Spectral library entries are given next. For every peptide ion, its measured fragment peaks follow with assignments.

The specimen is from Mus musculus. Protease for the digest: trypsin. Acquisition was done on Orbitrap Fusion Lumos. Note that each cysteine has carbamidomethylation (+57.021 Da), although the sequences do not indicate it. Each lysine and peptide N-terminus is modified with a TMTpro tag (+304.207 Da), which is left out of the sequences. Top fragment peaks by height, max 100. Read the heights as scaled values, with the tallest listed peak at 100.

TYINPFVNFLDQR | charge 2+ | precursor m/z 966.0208
1774.907 [25]  1773.912 [7]  1771.894 [7]  1249.628 [12] [y10]  1169.621 [13]  1135.589 [20] [y9]  1061.559 [7]  1056.536 [45]  1028.544 [6]  962.489 [20]
949.440 [8]  948.455 [9]  927.492 [18]  796.452 [27] [b4]  792.406 [6] [y6]  768.459 [5] [a4]  764.429 [53]  736.437 [7]  723.378 [100]  719.404 [5]
682.407 [7] [b3]  654.415 [8] [a3]  651.345 [58]  623.350 [10]  604.364 [7]  590.361 [8]  569.326 [23] [b2]  564.404 [6]  551.350 [5]  551.209 [6]
548.373 [7]  542.291 [7]  541.331 [8] [a2]  533.200 [8]  523.215 [7]  520.305 [18]  505.204 [5]  488.178 [5]  458.240 [9] [internal NPFV]  451.320 [35]
418.298 [16]  406.262 [21] [b1]  404.282 [7]  399.235 [6]  392.246 [11]  388.288 [10]  388.146 [7]  382.719 [7]  382.208 [8]  371.215 [7]
370.136 [11]  362.236 [9]  325.150 [7]  323.225 [22]  305.214 [36] [whole tag]  303.177 [82] [y2]  301.114 [7]  293.113 [8]  292.129 [19]  290.113 [8]
288.203 [11]  286.151 [12] [y2-NH3]  284.162 [11]  245.128 [9]  244.093 [10]  243.134 [9]  241.082 [5]  240.098 [7]  230.170 [22]  230.077 [7]
227.102 [6]  226.118 [8]  226.082 [6]  223.108 [7]  217.133 [7]  216.098 [10]  213.087 [6]  212.103 [11]  211.144 [8]  202.082 [7]
201.123 [9]  200.139 [6]  198.087 [8]  197.128 [12]  186.087 [7]  185.092 [8]  183.113 [6]  181.061 [5]  175.119 [67] [y1]  171.112 [6]
169.133 [10]  167.081 [11]  159.091 [13]  158.092 [13] [y1-NH3]  155.081 [5]  141.102 [6]  136.075 [54] [imm. Y]  120.081 [36] [imm. F]  115.086 [9]  110.071 [26]
Certainty: high

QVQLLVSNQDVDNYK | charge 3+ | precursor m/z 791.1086
1426.646 [4]  1391.628 [13]  1276.584 [12]  998.490 [17]  985.633 [10] [b6]  970.500 [5]  908.488 [4]  886.567 [42] [b5]  867.487 [13]  866.486 [6]
843.452 [14] [y4]  838.463 [27]  838.406 [3]  810.468 [9]  773.483 [71] [b4]  756.454 [4] [b4-NH3]  745.489 [7] [a4]  729.428 [29]  728.426 [12] [y3]  691.414 [15]
675.399 [39]  660.400 [100] [b3]  654.341 [4]  632.401 [4] [a3]  629.320 [5]  614.382 [17] [y2]  600.420 [13]  582.360 [38]  553.171 [4]  548.339 [3]
546.359 [31]  532.341 [23] [b2]  510.147 [3]  504.347 [7] [a2]  491.315 [4]  474.684 [3]  467.267 [6]  461.304 [5]  451.320 [74] [y1]  445.168 [5] [internal SNQD]
439.128 [4]  433.273 [40] [b1]  418.298 [36]  411.113 [4]  406.262 [10]  404.280 [9]  392.247 [4]  390.303 [17]  388.288 [11]  387.245 [9]
358.136 [3] [internal NQD]  341.109 [3]  339.202 [4]  324.100 [5]  323.225 [15]  322.241 [4]  305.214 [41] [whole tag]  296.107 [4]  285.134 [12]  258.108 [6]
257.139 [8]  251.150 [5]  248.193 [3]  244.092 [4]  243.108 [5]  240.098 [4]  232.177 [8]  230.170 [32]  230.077 [5]  228.133 [4]
226.082 [5]  224.103 [3]  222.157 [3]  213.087 [5]  203.358 [2]  202.082 [5]  198.088 [3]  187.107 [4]  185.056 [3]  184.072 [4]
181.579 [6]  181.097 [5]  179.382 [2]  175.119 [12]  174.153 [4]  173.149 [4]  171.965 [2]  171.063 [2]  160.966 [2]  160.469 [2]
156.077 [3]  155.082 [3]  147.112 [2]  146.079 [2]  136.075 [35] [imm. Y]  136.072 [4]  123.945 [3]  120.081 [9]  117.725 [2]  110.071 [45]
Certainty: high